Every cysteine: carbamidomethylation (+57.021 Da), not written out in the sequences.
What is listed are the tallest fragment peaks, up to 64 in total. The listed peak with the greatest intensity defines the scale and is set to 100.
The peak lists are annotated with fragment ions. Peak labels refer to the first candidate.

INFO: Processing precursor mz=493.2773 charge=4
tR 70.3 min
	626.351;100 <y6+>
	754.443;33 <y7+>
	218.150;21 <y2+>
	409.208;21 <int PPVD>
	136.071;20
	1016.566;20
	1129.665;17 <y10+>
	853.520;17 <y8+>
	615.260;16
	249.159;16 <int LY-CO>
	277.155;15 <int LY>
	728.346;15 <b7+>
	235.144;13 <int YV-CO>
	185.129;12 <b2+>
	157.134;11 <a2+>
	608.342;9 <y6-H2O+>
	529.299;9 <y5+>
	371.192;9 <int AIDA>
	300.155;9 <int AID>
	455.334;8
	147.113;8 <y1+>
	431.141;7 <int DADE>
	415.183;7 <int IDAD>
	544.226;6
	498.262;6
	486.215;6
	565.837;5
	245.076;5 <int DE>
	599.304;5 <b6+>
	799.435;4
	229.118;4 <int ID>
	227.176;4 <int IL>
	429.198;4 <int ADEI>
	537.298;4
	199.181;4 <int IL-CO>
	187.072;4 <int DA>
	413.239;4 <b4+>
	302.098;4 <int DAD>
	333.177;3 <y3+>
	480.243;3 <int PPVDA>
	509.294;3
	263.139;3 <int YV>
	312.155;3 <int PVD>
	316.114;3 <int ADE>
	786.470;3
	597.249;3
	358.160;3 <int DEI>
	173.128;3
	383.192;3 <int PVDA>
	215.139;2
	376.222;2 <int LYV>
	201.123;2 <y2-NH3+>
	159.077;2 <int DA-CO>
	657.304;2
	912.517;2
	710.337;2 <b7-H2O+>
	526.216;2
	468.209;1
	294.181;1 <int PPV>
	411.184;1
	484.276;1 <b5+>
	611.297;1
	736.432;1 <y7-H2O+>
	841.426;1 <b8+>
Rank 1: IAIDADEILYVKPPVDAK (confident, 99%)
Elemental formula: C91H148N20O28; Precursor error: +1.5 ppm; Explained intensity: 78%; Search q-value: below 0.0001; Species: Sordaria macrospora; Precursor neutral mass: 1969.080 Da; Residues whose order the peaks leave open: I1-A2, I3-D4, L9-Y10, P14-V15

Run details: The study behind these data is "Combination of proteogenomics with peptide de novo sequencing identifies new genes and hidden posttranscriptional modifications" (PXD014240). Derived from Sordaria macrospora. Recorded for this sample: strain: R19027 (wild type); genotype: wild type; genome: PRJNA391581; material: mycelium; time: 7 days; medium: BMM liquid medium; method: trypsin digestion, pH 8. enzyme=trypsin.